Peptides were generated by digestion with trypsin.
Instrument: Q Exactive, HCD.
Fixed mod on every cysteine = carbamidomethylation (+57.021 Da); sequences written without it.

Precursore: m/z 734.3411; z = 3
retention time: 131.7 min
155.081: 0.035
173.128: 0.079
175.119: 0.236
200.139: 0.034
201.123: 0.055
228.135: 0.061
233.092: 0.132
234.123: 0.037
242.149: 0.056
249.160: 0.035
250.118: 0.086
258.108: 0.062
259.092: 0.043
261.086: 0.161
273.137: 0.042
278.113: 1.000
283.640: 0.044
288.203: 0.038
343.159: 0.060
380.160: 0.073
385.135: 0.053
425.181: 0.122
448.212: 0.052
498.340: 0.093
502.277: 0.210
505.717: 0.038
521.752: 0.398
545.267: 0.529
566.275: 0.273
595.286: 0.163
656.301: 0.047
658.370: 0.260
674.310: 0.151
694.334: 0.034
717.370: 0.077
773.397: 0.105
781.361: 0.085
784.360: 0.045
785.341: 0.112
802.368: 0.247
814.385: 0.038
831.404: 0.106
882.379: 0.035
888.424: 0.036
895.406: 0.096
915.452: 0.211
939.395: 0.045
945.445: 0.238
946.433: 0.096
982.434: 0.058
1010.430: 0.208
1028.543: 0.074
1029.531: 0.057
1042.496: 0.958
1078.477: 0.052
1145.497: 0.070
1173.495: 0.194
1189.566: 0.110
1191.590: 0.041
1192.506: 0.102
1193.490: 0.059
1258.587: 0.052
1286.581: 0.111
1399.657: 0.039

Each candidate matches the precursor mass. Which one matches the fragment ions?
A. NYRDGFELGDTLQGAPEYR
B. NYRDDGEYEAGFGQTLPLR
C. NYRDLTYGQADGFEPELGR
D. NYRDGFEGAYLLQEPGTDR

Candidate D: NYRDGFEGAYLLQEPGTDR. A count of matched b and y ions gives 3 for A, 4 for B, 2 for C and 17 for D.

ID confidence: highly likely
Peak identities:
mz,ion
278.113,b2
545.267,y5
802.368,y7
175.119,y1
915.452,y8
1010.430,b9
1173.495,b10
261.086,b2-NH3
674.310,y6
785.341,y7-NH3
1286.581,b11
250.118,a2
1028.543,y9
1145.497,a10
258.108,int. QE
982.434,a9
242.149,int. LQ
1258.587,a11
448.212,y4
656.301,y6-H2O
784.360,y7-H2O
939.395,b8
273.137,y5²⁺
1191.590,y10
1399.657,b12
505.717,b9²⁺
882.379,b7
155.081,int. PG